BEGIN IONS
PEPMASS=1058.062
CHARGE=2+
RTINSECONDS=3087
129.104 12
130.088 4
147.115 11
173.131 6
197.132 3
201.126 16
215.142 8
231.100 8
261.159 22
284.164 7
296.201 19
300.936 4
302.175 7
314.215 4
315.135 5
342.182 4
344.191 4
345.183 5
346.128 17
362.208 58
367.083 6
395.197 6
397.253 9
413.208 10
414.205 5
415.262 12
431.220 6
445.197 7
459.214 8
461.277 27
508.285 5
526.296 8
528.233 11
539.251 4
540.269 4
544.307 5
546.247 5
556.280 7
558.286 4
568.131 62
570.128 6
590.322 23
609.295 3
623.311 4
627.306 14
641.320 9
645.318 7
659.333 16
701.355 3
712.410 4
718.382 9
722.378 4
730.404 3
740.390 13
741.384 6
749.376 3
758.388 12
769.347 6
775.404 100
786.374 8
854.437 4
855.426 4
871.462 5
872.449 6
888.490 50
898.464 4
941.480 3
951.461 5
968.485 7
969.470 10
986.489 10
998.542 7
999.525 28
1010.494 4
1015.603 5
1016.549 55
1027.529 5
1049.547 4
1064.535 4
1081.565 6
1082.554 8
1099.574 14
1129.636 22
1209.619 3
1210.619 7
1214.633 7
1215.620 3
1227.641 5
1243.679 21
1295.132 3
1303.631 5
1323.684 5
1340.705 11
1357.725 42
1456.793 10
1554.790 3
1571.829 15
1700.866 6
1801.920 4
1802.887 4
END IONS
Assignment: LSITEDVNNIQIGQEVTNK
Certainty: 99%
Calculated mass: 2114.0855 Da
Explained intensity: 75%
Bonds covered: 17 of 18
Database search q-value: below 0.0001
Neutral mass: 2114.109 Da
Order not fixed by the main ion series: L1-S2
Assigned peaks:
m/z 129.104: y1-H2O
m/z 130.088: y1-NH3
m/z 147.115: y1
m/z 173.131: a2
m/z 197.132: internal IT-H2O
m/z 201.126: b2
m/z 215.142: internal IT
m/z 231.100: internal TE
m/z 261.159: y2
m/z 284.164: internal SIT-H2O
m/z 296.201: b3-H2O
m/z 302.175: internal SIT
m/z 314.215: b3
m/z 315.135: internal GQE
m/z 342.182: internal NNI
m/z 345.183: y3-NH3
m/z 346.128: internal TED
m/z 362.208: y3
m/z 397.253: b4-H2O
m/z 414.205: internal GQEV
m/z 415.262: b4
m/z 431.220: internal SITE
m/z 445.197: internal TEDV
m/z 459.214: internal ITED
m/z 461.277: y4
m/z 526.296: b5-H2O
m/z 544.307: b5
m/z 590.322: y5
m/z 641.320: b6-H2O
m/z 659.333: b6
m/z 701.355: y6-NH3
m/z 718.382: y6
m/z 740.390: b7-H2O
m/z 775.404: y7
m/z 854.437: b8-H2O
m/z 855.426: b8-NH3
m/z 871.462: y8-NH3
m/z 872.449: b8
m/z 888.490: y8
m/z 968.485: b9-H2O
m/z 969.470: b9-NH3
m/z 986.489: b9
m/z 998.542: y9-H2O
m/z 999.525: y9-NH3
m/z 1016.549: y9
m/z 1049.547: parent-NH3++
m/z 1081.565: b10-H2O
m/z 1082.554: b10-NH3
m/z 1099.574: b10
m/z 1129.636: y10
m/z 1209.619: b11-H2O
m/z 1210.619: b11-NH3
m/z 1227.641: b11
m/z 1243.679: y11
m/z 1323.684: b12-NH3
m/z 1357.725: y12
m/z 1456.793: y13
m/z 1554.790: y14-NH3
m/z 1571.829: y14
m/z 1700.866: y15
m/z 1801.920: y16

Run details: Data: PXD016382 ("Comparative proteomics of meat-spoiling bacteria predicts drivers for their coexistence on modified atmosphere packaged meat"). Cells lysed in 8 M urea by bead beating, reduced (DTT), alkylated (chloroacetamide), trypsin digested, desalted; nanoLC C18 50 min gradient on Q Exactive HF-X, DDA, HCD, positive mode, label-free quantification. Sample details: material: bacterial cells; medium: meat simulation medium; time: exponential growth phase. Digest: trypsin. Data were collected with HCD fragmentation on Q Exactive HF-X.